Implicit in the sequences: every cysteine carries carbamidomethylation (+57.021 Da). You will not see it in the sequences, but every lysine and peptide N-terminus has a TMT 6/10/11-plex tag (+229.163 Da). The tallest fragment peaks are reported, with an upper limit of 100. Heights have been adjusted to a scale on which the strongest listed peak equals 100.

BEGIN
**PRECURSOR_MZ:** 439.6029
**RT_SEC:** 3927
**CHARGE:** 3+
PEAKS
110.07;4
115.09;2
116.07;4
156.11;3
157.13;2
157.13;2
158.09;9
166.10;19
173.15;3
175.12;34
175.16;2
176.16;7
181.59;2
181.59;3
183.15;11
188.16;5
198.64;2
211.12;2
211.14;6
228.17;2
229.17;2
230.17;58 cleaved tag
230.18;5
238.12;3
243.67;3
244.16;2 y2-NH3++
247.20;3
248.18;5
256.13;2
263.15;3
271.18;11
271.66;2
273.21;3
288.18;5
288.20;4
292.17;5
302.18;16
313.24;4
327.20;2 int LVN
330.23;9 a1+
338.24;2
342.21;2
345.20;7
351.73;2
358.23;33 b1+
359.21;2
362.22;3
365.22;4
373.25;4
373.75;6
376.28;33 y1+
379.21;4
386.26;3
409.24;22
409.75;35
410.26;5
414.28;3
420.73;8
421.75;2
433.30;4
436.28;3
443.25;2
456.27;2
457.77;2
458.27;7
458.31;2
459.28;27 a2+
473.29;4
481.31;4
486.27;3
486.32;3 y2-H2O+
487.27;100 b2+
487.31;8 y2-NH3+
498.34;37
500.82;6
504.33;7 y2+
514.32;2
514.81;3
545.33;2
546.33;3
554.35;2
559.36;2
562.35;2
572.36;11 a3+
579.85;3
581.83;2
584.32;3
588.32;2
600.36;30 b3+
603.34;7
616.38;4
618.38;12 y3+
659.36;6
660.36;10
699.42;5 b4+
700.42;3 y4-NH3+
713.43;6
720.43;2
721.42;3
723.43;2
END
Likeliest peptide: QELVNQK
How sure: 0.95
Other contenders: nothing close
Mods: only the fixed ones
Molecular formula: C52[13C]8H103N13[15N]2O17
Matched intensity: 43%
Backbone bonds with an ion: 6 of 6
From protein: Phosphatidylinositol transfer protein alpha isoform (PITPNA, A0A0B8RTD1)
Protein positions: 179-185
Protein's organism: Sus scrofa

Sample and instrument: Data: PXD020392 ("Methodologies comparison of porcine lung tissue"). Source species: Sus scrofa domesticus. The study compares lung proteomes of control pigs and pigs that breathed hydrogen sulfide, using this as a test case for MS2, SPS-MS3 and real-time-search MS3 acquisition of TMT-labelled peptides. All conditions are pooled in one TMT 11-plex, so each run holds a mix of control and H2S samples and differs only in acquisition method. Experimental condition: material: lung tissue; tmt mix: control and hydrogen sulfide inhalation lung samples; fraction: fraction 4. Digestion enzyme: trypsin. Note that the data were acquired on Orbitrap Fusion Lumos with HCD fragmentation.